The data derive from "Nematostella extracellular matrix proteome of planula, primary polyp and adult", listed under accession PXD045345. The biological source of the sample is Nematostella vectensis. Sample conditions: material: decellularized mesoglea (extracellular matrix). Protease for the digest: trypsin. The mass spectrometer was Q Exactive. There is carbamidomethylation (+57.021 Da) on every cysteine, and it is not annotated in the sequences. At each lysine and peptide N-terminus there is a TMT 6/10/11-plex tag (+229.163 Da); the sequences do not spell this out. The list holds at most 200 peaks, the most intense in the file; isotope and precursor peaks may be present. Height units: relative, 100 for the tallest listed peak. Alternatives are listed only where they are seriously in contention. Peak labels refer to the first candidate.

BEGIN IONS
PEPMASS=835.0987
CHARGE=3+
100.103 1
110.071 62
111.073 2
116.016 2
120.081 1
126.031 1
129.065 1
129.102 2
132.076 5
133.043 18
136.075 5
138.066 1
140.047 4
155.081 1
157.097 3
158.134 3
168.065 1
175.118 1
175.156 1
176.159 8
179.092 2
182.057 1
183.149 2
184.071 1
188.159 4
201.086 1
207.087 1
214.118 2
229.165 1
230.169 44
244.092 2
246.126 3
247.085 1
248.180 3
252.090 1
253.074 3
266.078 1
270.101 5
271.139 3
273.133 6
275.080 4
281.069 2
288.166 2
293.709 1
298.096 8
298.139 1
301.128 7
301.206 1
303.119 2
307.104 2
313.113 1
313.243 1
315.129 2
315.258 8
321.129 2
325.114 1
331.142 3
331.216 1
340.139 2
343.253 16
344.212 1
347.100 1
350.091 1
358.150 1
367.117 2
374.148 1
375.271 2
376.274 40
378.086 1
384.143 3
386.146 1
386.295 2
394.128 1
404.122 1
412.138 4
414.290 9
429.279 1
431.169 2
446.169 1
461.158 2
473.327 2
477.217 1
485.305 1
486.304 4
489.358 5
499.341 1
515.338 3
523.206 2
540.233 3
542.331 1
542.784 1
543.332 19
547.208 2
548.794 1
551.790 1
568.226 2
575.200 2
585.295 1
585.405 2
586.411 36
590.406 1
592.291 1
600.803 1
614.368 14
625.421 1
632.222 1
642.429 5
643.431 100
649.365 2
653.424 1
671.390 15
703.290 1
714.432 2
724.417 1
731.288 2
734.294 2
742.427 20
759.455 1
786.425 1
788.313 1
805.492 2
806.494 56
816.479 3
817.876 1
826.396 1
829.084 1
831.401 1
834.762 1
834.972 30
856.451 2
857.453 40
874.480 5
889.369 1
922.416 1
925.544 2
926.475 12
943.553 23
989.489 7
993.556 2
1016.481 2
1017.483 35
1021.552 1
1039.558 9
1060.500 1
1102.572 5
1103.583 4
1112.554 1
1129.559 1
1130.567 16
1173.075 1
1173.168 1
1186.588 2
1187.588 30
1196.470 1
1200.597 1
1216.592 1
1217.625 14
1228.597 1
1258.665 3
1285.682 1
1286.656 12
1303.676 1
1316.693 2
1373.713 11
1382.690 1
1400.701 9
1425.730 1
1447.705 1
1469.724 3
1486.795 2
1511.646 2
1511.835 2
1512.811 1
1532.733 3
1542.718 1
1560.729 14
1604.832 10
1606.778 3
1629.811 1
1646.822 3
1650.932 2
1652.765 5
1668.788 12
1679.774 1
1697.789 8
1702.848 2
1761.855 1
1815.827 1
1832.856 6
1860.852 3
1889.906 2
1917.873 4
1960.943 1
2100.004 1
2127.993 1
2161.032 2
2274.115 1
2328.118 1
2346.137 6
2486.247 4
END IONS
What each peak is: y1 +K at 376.274, y2 +I at 489.358, y3 +P at 586.411, y3(2+) at 293.709, y4 +G at 643.431, y5 +Y at 806.494, y6 +H at 943.553, y8 +NC at 1217.625, y9 +V at 1316.693, y10 +G at 1373.713, y11 +I at 1486.795, y12 +C at 1646.822, y13 +D at 1761.855, y15 +GA at 1889.906, y16 +A at 1960.943, y18 +AE at 2161.032, b1 +L at 343.253, b2 +A at 414.290, b3 +E at 543.332, b4 +A at 614.368, b5 +G at 671.390, b6 +A at 742.427, b7 +D at 857.453, b8 +C at 1017.483, b9 +I at 1130.567, b10 +G at 1187.588, b11 +V at 1286.656, b12 +N at 1400.701, b13 +C at 1560.729, b14 +H at 1697.789, b15 +Y at 1860.852, b16 +G at 1917.873, b18 +PI at 2127.993, y4-H2O at 625.421, y8-NH3 at 1200.597, y8-NH3(2+) at 600.803, y12-NH3 at 1629.811, b6-H2O at 724.417, b9-H2O at 1112.554, b12-H2O at 1382.690, b13-H2O at 1542.718, b14-H2O at 1679.774, b15-NH3(2+) at 922.416, a1 at 315.258, a2 at 386.295, a3 at 515.338, a6 at 714.432, a8 at 989.489, a9 at 1102.572, a11 at 1258.665, a13 at 1532.733, a15 at 1832.856, a18 at 2100.004, int(AG) at 129.065, int(GV-CO) at 129.102, int(GP) at 155.081, int(GV) at 157.097, int(AE) at 201.086, int(VN) at 214.118, int(GAD) at 244.092, int(NC-CO) at 247.085, int(CH-CO) at 270.101, int(GVN) at 271.139, int(HY-CO) at 273.133, int(NC) at 275.080, int(CH) at 298.096, int(HY) at 301.128, int(AGAD) at 315.129, int(CIG) at 331.142, int(ADC) at 347.100, int(HYG) at 358.150, int(VNC) at 374.148, int(GADC) at 404.122, int(NCH) at 412.138, int(GVNC) at 431.169, int(DCIG) at 446.169, int(CHY) at 461.158, int(NCHY) at 575.200, Imm-H at 110.071, Imm-C(cam) at 133.043, Imm-Y at 136.075, cleaved tag at 230.169, a9 isotope at 1103.583
Peptide candidates: {"LAEAGADCIGVNCHYGPIK": "very high"}
Modified residues: only the fixed ones | Chemical formula: C103[13C]8H177N27[15N]2O32S2 | Calculated monoisotopic mass: 2502.2765 Da | Cleavages seen: 18 of 18 | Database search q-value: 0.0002 | From protein: Hcy-binding domain-containing protein (NEMVEDRAFT_v1g236455, A7RLS1) | Position in protein: 199-217 | Order not shown by the fragments: none